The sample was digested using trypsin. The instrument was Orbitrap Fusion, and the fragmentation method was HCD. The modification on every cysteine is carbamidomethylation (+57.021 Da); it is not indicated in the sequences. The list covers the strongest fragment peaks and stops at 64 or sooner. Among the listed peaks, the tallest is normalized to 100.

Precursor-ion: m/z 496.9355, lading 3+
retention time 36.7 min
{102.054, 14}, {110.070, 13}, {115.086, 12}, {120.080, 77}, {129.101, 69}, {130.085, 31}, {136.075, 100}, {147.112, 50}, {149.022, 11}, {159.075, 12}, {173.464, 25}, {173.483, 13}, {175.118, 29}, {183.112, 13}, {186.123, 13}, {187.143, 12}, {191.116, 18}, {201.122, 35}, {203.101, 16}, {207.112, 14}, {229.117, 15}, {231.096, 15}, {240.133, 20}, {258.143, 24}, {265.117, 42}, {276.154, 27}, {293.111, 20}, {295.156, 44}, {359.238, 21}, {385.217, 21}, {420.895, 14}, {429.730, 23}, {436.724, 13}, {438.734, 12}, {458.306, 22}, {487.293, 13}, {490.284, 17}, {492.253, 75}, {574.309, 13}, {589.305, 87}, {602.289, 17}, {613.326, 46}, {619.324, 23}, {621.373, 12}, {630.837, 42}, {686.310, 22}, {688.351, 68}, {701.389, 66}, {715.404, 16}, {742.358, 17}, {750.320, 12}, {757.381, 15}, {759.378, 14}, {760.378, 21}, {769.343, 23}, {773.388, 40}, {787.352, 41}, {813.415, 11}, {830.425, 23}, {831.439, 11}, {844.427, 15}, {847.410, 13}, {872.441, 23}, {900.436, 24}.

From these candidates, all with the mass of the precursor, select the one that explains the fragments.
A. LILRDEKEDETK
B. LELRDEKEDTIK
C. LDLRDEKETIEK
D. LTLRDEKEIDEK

It's C: LDLRDEKETIEK.

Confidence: very strong
Identified fragments: 147.11 (y1), 276.15 (y2), 490.28 (y4), 619.32 (y5), 438.73 (y7++), 630.84 (y10++), 420.90 (y10+++), 688.35 (y11++), 229.12 (b2), 613.33 (b5), 129.10 (y1-H2O), 130.09 (y1-NH3), 258.14 (y2-H2O), 429.73 (y7-H2O++), 201.12 (a2), 385.22 (internal DLR), 102.05 (imm E)
Further peaks fit a co-eluting peptide: VGEREDTLPPGYR [z=3] - 175.12 (y1), 492.25 (y4), 589.31 (y5), 686.31 (b6), 787.35 (b7), 900.44 (b8)